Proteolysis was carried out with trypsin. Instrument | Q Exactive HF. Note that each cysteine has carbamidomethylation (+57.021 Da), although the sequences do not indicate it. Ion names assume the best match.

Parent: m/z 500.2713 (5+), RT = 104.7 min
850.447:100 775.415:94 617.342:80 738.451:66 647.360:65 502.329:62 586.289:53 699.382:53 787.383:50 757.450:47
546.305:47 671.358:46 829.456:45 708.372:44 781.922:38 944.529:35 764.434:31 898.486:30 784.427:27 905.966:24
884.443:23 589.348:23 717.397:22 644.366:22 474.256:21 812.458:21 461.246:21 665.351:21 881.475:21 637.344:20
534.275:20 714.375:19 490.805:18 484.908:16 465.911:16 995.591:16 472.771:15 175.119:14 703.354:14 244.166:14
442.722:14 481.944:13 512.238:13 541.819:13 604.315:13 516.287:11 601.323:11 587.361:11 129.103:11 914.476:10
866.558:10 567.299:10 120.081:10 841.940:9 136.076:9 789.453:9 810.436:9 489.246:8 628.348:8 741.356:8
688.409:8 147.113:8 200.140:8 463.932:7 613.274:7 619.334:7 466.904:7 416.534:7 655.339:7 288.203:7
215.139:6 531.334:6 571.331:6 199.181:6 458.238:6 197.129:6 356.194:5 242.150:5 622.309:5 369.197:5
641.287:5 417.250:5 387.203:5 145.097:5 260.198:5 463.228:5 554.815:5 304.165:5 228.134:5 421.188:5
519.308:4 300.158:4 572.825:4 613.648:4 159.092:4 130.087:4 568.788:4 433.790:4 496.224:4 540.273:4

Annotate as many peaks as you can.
{"y1": 147.113, "y2": 260.198, "y6": 738.451, "y7": 866.558, "y7++": 433.790, "y8": 995.591, "y11++": 717.397, "y12++": 781.922, "y13++": 850.447, "y13+++": 567.299, "y14++": 914.476, "y16+++": 671.358, "y17+++": 714.375, "b2": 215.139, "y1-H2O": 129.103, "y1-NH3": 130.087, "y13-NH3++": 841.940, "y14-NH3++": 905.966, "b2-H2O": 197.129, "Imm-F": 120.081, "Imm-Y": 136.076}

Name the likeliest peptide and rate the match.
ITAAEALQHEYFQEKPRPQLK
How sure: confident